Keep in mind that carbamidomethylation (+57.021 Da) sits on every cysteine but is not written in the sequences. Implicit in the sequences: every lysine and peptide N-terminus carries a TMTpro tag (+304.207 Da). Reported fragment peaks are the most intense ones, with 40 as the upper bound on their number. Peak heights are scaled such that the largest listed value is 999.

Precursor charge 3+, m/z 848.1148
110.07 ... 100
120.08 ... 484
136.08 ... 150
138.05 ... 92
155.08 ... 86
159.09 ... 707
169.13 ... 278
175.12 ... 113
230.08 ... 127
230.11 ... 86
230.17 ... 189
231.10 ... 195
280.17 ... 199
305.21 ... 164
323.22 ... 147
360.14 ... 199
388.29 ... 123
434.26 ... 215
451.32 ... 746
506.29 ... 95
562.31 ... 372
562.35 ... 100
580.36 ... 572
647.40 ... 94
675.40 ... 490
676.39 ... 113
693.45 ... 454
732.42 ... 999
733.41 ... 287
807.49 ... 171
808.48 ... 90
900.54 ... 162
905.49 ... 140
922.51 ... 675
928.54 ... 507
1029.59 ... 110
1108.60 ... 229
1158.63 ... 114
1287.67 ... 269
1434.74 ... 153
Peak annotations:
* 120.08 = imm(F)
* 155.08 = internal-GP
* 159.09 = imm(W)
* 230.08 = internal-DN
* 231.10 = internal-TQ[+0.9840]
* 305.21 = intact tag
* 360.14 = internal-TQ[+0.9840]E
* 434.26 = b1
* 451.32 = y1
* 562.31 = b2
* 562.35 = y2-18
* 580.36 = y2
* 647.40 = a3
* 675.40 = b3
* 693.45 = y3
* 732.42 = b4
* 807.49 = y4
* 900.54 = a6
* 905.49 = y5-17
* 922.51 = y5
* 928.54 = b6
* 1029.59 = b7
* 1108.60 = y6
* 1158.63 = b8
* 1287.67 = b9
* 1434.74 = b10
Plausible peptides: {"EQLGPVTQ[+0.9840]EFWDNLEK": "confident"}
Chemical formula: C103[13C]14H178N22[15N]4O36
Calculated mass: 2541.3248 Da
Share of listed intensity explained: 81%
Bonds covered: 14 of 15
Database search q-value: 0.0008

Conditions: The sample analysed here came from Homo sapiens. The peptides result from digestion with trypsin. Which instrument and fragmentation? Orbitrap Exploris 480 and HCD.